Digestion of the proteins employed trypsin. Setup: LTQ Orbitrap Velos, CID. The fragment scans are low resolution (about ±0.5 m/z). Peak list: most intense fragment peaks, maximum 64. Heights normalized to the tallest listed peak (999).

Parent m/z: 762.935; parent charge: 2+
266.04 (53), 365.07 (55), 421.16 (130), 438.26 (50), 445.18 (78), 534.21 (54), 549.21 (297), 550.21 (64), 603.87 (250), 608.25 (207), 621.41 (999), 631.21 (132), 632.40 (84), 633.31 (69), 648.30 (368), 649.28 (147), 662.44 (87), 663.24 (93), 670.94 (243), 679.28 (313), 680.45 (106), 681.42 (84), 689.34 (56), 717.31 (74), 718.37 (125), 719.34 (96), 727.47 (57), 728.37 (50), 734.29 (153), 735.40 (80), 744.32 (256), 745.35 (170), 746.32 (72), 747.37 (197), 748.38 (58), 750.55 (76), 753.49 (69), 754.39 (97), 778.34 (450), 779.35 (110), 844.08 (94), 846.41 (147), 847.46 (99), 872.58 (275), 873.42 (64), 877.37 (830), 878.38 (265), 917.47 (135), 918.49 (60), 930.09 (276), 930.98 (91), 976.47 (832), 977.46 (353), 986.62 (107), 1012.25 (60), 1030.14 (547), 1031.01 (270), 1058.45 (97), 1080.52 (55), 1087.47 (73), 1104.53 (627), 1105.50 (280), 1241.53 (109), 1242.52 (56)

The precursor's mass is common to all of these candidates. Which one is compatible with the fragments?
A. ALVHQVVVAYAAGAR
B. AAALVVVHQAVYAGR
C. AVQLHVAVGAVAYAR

A, namely ALVHQVVVAYAAGAR.

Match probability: 0.99
What each peak is:
621.41 → y12 2+
976.47 → y10
877.37 → y9
1104.53 → y11
778.34 → y8
648.30 → b6
977.46 → y10 isotope
679.28 → y7
549.21 → b5
1105.50 → y11 isotope
878.38 → y9 isotope
670.94 → y13 2+
608.25 → y6
747.37 → b7
846.41 → b8
649.28 → b6 isotope
917.47 → b9
631.21 → b6-NH3
421.16 → b4
779.35 → y8 isotope
1241.53 → y12
680.45 → y7 isotope
847.46 → b8 isotope
445.18 → y5
1087.47 → y11-NH3
550.21 → b5 isotope
918.49 → b9 isotope
748.38 → b7 isotope
727.47 → y14 2+
1242.52 → y12 isotope
1080.52 → b10
266.04 → b3-H2O